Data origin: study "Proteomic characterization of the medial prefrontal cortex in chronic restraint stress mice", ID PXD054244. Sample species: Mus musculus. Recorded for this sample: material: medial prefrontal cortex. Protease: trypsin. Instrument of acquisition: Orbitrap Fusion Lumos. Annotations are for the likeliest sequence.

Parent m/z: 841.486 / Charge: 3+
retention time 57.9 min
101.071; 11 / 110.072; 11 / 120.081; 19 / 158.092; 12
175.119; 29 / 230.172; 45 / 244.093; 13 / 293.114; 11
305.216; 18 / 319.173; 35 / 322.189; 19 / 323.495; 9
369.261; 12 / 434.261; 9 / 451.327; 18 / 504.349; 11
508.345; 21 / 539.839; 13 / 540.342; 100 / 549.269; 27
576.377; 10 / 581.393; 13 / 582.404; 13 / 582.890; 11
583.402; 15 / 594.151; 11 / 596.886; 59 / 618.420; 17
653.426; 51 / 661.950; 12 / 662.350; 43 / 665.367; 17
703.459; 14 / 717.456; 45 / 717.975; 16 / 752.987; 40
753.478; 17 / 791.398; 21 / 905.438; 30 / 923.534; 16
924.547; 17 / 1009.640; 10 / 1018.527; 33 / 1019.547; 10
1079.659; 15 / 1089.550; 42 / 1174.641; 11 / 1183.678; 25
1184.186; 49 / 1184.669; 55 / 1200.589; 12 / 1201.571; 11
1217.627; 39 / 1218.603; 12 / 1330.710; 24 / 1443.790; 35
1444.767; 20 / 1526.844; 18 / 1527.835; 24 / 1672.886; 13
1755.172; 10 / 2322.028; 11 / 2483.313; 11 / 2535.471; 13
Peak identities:
b5^2 540.342
b6^2 596.886
b7^2 653.426
b8^2 717.456
y6 662.350
y10 1089.550
b9^2 752.987
y11 1217.627
y13 1443.790
y3 319.173
y9 1018.527
y8 905.438
y1 175.119
y5 549.269
y12 1330.710
y7 791.398
cleaved tag 305.216
b5 1079.659
y16 1672.886
internal NE 244.093
y11-NH3 1200.589
y1-NH3 158.092
b1^2 369.261
Q immonium 101.071
Suggested sequence: [TMTpro]-K[TMTpro]LGGDLLQALNEITESGR
How sure: fairly confident
Modified residues: a TMTpro tag on the N-terminus and a TMTpro tag on K1
Molecular formula: C97[13C]14H190N26[15N]4O35
Calculated monoisotopic mass: 2521.4361 Da
Share of listed intensity explained: 53%
Observed mass: 2521.436 Da